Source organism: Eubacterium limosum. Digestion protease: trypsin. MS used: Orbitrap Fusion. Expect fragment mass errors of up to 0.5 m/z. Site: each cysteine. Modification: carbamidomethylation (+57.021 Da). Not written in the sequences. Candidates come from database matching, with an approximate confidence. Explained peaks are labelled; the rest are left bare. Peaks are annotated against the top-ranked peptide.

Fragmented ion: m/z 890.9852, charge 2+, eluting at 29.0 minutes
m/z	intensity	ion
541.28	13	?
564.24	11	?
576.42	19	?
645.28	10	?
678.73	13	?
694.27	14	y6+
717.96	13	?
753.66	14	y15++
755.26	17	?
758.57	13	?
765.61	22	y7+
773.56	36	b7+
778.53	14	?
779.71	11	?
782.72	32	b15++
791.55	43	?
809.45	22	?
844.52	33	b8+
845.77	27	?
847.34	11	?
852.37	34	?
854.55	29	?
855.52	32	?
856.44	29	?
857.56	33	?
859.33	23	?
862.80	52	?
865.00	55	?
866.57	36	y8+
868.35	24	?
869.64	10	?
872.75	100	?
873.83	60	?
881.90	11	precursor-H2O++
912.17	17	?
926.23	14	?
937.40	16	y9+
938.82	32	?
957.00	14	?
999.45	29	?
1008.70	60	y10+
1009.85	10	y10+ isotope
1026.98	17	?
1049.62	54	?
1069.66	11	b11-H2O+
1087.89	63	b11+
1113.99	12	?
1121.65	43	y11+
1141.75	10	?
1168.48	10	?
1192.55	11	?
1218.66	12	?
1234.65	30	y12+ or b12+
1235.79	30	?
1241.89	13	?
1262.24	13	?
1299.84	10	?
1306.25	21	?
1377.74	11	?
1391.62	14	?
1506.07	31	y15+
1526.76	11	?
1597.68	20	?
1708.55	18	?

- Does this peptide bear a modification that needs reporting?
  No, there is none to report.

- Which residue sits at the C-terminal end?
  Lysine, i.e. K.

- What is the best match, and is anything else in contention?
  - FKEAALIAATAFNTNAK	near certain

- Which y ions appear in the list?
  y6, y7, y8, y9, y10, y11 and y15.

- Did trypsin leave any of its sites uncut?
  1 found, after K2.

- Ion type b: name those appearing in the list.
  b7, b8, b11 and b15.

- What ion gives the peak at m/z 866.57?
  m/z 866.57 corresponds to y8+, i.e. the last 8 residues (TAFNTNAK), charge 1+.